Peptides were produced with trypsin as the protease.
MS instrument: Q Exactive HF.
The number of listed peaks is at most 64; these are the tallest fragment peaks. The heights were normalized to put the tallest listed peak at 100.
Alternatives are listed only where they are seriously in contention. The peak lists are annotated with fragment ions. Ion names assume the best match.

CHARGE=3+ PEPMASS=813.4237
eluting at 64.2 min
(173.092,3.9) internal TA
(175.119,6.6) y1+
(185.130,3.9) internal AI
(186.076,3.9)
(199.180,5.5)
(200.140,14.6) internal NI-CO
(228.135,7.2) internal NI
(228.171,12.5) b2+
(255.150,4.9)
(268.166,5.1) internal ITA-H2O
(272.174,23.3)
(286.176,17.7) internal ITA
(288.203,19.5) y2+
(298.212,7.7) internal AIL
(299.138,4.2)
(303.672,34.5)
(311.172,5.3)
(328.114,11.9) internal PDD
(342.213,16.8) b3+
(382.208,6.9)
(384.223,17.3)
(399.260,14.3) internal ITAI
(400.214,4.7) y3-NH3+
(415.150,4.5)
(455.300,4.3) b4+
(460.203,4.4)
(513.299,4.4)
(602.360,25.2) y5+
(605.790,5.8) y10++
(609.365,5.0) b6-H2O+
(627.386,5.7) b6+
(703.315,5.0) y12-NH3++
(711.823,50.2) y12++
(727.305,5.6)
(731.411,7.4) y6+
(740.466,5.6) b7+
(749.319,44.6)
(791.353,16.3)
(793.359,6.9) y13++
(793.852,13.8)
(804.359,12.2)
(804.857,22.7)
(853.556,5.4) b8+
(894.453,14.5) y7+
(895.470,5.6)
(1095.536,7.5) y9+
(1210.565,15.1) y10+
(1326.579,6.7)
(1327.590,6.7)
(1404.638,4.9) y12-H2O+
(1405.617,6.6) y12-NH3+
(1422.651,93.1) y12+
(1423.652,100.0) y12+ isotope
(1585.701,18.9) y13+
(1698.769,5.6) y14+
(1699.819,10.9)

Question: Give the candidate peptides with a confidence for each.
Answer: VKNITAILYPDDSNYEGKELR 99%

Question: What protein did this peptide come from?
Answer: Alpha-1,4 glucan phosphorylase (IGS65_001035, A0AAX1K3M9), residues 252 to 272.

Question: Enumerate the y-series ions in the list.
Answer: y1, y2, y5, y6, y7, y9, y10, y12, y13 and y14.